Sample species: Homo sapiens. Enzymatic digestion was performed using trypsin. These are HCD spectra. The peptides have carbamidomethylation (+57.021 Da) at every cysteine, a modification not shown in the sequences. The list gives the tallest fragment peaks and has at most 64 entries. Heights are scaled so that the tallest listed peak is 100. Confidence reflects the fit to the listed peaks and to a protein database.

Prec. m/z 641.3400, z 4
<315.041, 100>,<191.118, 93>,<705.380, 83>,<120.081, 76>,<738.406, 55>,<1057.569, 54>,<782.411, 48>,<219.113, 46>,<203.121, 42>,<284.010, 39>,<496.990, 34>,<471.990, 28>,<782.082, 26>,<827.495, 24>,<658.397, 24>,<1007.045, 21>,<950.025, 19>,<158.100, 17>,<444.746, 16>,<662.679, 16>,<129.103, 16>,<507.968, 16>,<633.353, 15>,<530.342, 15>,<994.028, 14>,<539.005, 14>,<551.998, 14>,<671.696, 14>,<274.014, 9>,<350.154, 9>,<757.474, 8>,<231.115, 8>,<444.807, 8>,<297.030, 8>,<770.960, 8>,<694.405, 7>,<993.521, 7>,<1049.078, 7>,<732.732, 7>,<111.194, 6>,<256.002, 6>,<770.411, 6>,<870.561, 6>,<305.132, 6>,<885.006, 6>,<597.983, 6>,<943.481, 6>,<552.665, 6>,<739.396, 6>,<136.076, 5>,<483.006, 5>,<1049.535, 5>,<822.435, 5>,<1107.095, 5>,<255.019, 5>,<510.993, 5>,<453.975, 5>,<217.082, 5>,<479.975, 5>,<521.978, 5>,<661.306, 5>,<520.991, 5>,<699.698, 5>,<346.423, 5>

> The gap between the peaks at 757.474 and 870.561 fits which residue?
Measured gap 113.087 versus residue mass 113.084: a match to leucine or isoleucine (L/I).

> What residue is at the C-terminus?
Lysine, K.

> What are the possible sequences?
* AFMVTDEDIRKQEELVQQVRK 0.99

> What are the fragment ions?
120.081 Imm-F
129.103 y1-H2O
191.118 a2
203.121 int MV-CO
217.082 int TD
219.113 b2
231.115 int MV
350.154 b3
530.342 y4
551.998 y13+++
633.353 y15+++
658.397 y5
671.696 y16+++
705.380 y17+++
738.406 y18+++
757.474 y6
770.960 y12++
782.082 y19+++
782.411 y19+++ M+1
827.495 y13++
870.561 y7
885.006 y14++
1007.045 y16++
1057.569 y17++
1107.095 y18++